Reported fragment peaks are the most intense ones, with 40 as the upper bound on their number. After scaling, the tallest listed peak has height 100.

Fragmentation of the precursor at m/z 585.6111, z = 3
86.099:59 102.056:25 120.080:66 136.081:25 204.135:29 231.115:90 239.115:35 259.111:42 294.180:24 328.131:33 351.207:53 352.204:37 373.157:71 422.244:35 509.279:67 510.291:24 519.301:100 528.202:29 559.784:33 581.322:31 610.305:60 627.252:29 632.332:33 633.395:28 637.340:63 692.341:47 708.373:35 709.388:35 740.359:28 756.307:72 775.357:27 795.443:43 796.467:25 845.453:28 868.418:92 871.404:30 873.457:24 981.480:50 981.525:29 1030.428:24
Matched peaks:
- y2 +GK, 204.135
- y3 +F, 351.207
- y4 +A, 422.244
- y5 +S, 509.279
- y7 +GA, 637.340
- y8 +A, 708.373
- y9 +C[+57.0215], 868.418
- y10 +I, 981.480
- y11^2 +H, 559.784
- y12^2 +T, 610.305
- b2 +[-17.0265]-QF, 259.111
- b3 +N, 373.157
- y14-NH3^2, 740.359
- b6-H2O, 756.307
- b8-NH3, 1030.428
- a2, 231.115
- internal TH, 239.115
- internal THI, 352.204
- immonium L/I, 86.099
- immonium F, 120.080
Top hit: [-17.0265]-QFNYTHIC[+57.0215]AGASAFGK (confidence 99%)
Monoisotopic mass: 1753.7882 Da; Mass error: +13.2 ppm; Share of listed intensity explained: 61%; Protein: Electron transfer flavoprotein subunit alpha, mitochondrial (ETFA, P13804); Location: 102-117

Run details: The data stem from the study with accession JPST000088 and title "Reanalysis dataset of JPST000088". Sample origin: Homo sapiens. The peptides come from proteins digested with trypsin. Spectra were acquired on TripleTOF 5600.